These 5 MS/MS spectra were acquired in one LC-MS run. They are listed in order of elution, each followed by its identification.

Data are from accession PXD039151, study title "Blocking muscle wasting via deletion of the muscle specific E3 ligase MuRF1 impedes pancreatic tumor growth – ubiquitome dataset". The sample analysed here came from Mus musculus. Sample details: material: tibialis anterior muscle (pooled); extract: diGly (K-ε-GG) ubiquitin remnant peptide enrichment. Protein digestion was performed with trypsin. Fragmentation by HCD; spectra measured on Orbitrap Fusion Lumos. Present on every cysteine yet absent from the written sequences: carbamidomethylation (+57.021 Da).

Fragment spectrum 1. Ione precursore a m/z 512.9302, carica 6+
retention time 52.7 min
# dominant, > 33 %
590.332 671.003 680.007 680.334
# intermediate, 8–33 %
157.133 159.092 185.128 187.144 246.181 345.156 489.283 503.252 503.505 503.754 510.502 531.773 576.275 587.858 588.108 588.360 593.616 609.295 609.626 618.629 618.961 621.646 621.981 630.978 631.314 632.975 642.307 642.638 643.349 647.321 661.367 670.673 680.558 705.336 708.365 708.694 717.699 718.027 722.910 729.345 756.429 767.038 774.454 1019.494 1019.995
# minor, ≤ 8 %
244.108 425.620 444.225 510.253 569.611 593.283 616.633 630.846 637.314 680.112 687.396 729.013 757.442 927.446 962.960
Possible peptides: {"IAVGIHHAHHHYHHGWFIM[+15.9949]IATGWVK picked at isotope +1": "strong, 85%", "none of these": "very weak, 15%"}
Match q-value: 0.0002
Protein match: Trimeric intracellular cation channel type A (Tmem38a, Q3TMP8)
Residues the ladder does not order: I1-A2, V3-W16, G23-W24, V25-K26
Peak assignments:
ion	m/z
a2	157.133
imm. W	159.092
b2	185.128
y2	246.181
int TGW	345.156
int TGWV	444.225
y4	489.283
y5	590.332
b16^3	630.978
b16^3+i	631.314
y6-18	643.349
y6	661.367
b17^3	680.007
b18^3	717.699
b18^3+i	718.027
y7-18	756.429
y7	774.454
b17^2	1019.494
b17^2+i	1019.995

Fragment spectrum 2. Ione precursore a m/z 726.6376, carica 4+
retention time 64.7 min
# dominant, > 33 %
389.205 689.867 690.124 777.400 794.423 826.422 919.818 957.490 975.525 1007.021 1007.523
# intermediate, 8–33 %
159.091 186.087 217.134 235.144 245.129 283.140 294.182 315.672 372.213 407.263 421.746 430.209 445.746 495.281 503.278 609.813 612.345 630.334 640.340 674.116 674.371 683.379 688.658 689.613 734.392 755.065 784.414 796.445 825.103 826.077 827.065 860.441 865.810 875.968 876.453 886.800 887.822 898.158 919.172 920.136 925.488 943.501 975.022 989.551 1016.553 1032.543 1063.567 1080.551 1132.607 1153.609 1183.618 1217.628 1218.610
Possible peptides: {"FPGQPIHIVYVPSHLHHM[+15.9949]LFELFK picked at isotope +1": "very strong, 98%"}
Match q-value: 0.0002
Protein match: [Pyruvate dehydrogenase (acetyl-transferring)] kinase isozyme 4, mitochondrial (Pdk4, O70571)
Residues the ladder does not order: G3-Q4, P5-I6, P12-S13, H14-L15, F20-E21, F23-K24
Peak assignments:
ion	m/z
int GQ	186.087
a2	217.134
b2	245.129
int PGQ	283.140
y2	294.182
b7^2	389.205
y3	407.263
b4	430.209
b8^2	445.746
b9^2	495.281
a6	612.345
int PGQPIH	630.334
b6	640.340
y5	683.379
y23^4	689.613
y23^4+i	689.867
y23^4+2i	690.124
y11^2	734.392
y18^3	755.065
b7	777.400
y13-64^2	794.423
y6	796.445
y20^3	825.103
y13^2	826.422
y14^2	875.968
y22^3	886.800
y23^3	919.172
y7-18	925.488
y7	943.501
y15^2	957.490
y16-64^2	975.022
y16-64^2+i	975.525
b9	989.551
y16^2	1007.021
y16^2+i	1007.523
y8-64	1016.553
y17^2	1063.567
y8	1080.551
y9-64	1153.609
y9	1217.628

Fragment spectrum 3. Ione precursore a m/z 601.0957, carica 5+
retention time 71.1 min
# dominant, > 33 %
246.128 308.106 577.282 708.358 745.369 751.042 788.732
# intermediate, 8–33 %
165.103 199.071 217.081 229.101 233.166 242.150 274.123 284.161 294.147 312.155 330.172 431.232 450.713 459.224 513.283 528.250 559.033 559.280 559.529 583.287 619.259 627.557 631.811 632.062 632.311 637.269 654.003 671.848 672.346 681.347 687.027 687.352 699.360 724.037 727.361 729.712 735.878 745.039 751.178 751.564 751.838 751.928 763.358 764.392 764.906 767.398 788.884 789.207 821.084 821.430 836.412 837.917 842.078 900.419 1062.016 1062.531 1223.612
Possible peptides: {"ESIFCIQYNVRAFMNVKHWPWM[+15.9949]K picked at isotope +1": "strong, 95%"}
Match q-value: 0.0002
Residues the ladder does not order: E1-S2, N9-K17, P20-W21, M22-K23
Peak assignments:
ion	m/z
b2-18	199.071
b2	217.081
y2	294.147
b3-18	312.155
b3	330.172
y6^2	450.713
b4-18	459.224
y4-64	513.283
y4	577.282
b5-18	619.259
b5	637.269
y15^3	654.003
y5-64	699.360
y16^3	708.358
y17^3	751.042
y5	763.358
y18^3	788.732
y19^3	842.078
y6	900.419
y16^2	1062.016

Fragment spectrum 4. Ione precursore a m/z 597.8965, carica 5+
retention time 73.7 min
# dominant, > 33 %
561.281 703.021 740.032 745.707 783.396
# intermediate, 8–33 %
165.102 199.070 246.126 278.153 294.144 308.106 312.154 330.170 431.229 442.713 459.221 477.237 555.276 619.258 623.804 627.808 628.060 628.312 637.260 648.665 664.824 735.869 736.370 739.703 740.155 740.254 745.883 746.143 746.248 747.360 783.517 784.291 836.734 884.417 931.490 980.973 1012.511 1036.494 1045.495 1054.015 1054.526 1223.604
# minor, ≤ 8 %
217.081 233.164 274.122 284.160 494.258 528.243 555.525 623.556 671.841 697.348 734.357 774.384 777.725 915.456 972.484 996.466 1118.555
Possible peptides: {"ESIFCIQYNVRAFMNVKHWPWMK picked at isotope +1": "strong, 95%"}
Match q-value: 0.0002
Residues the ladder does not order: E1-S2, V10-V16, P20-W21, M22-K23
Peak assignments:
ion	m/z
b2-18	199.070
b2	217.081
int CI-28	246.126
int CI	274.122
y2	278.153
int FC	308.106
b3-18	312.154
b3	330.170
y6^2	442.713
b4-18	459.221
b4	477.237
y4	561.281
b5-18	619.258
b5	637.260
y15^3	648.665
y16^3	703.021
y17^3	745.707
y5	747.360
y18^3	783.396
y19^3	836.734
y6	884.417
y14^2	915.456
y15^2	972.484
y7	1012.511
y16-17^2	1045.495
y16^2	1054.015

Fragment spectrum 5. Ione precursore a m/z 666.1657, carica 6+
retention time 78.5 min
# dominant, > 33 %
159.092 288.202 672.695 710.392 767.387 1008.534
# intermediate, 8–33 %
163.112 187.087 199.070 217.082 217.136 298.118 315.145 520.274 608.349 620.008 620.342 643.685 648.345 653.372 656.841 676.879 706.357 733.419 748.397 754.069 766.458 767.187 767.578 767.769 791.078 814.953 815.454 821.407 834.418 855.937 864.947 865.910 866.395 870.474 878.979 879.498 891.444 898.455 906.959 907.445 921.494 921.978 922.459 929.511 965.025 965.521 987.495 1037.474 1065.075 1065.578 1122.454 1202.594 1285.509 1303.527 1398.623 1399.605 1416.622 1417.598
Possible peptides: {"ESYSESDVKDYLWQMLSATQYLHAQHILHLDLR picked at isotope +2": "very strong, 98%"}
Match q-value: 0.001
Protein match: Obscurin (Obscn, A2AAJ9)
Residues the ladder does not order: E1-S2, Y3-Y11, W13-Q14, A24-I27, H29-D31, L32-R33
Peak assignments:
ion	m/z
imm. W	159.092
b2-18	199.070
b2	217.082
y2	288.202
int WQ	315.145
int KDYL	520.274
y10^2	608.349
y15^3	620.008
y15^3+i	620.342
y16^3	643.685
y5	653.372
y17^3	672.695
y11^2	676.879
y18^3	710.392
y12^2	733.419
y19^3	754.069
y6	766.458
y13^2	814.953
y13^2+i	815.454
y14-17^2	870.474
y14^2	878.979
y15^2	929.511
y16^2	965.025
y16^2+i	965.521
y17^2	1008.534
y18^2	1065.075
y18^2+i	1065.578
b10-18	1122.454
b11-18	1285.509
b11	1303.527
b12	1416.622